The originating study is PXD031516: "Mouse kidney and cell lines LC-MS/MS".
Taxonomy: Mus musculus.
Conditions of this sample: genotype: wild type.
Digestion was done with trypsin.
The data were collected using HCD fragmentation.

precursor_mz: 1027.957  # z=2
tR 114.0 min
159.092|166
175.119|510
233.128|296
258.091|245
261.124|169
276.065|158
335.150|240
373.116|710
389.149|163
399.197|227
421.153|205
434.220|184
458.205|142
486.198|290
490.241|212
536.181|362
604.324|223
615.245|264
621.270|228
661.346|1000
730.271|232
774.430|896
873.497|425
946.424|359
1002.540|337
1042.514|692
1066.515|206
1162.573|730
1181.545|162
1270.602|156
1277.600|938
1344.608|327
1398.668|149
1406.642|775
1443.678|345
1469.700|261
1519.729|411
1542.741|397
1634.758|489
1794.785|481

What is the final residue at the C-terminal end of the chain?
Arginine, written R.

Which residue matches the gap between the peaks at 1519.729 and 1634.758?
The spacing of 115.029 matches aspartate (D), whose residue mass is 115.027.

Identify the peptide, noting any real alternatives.
- YPC[+57.0215]DLEDC[+57.0215]EVLGGLVC[+57.0215]R: 99%

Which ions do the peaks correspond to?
{"175.12": "y1", "335.15": "y2", "434.22": "y3", "604.32": "y5", "661.35": "y6", "774.43": "y7", "873.50": "y8", "1002.54": "y9", "1162.57": "y10", "1277.60": "y11", "1406.64": "y12", "1519.73": "y13", "1634.76": "y14", "1794.79": "y15", "946.42": "y16++", "261.12": "b2", "421.15": "b3", "536.18": "b4", "233.13": "a2", "258.09": "internal PC[+57.0215]", "276.07": "internal C[+57.0215]D", "373.12": "internal PC[+57.0215]D", "389.15": "internal C[+57.0215]DL", "615.25": "internal PC[+57.0215]DLE", "730.27": "internal PC[+57.0215]DLED"}
Further peaks fit a co-eluting peptide: GAQAAIVVYDITNEESFAR [z=2] - b5 399.20, y9 1066.52, y10 1181.55, y11 1344.61, y12 1443.68, y13 1542.74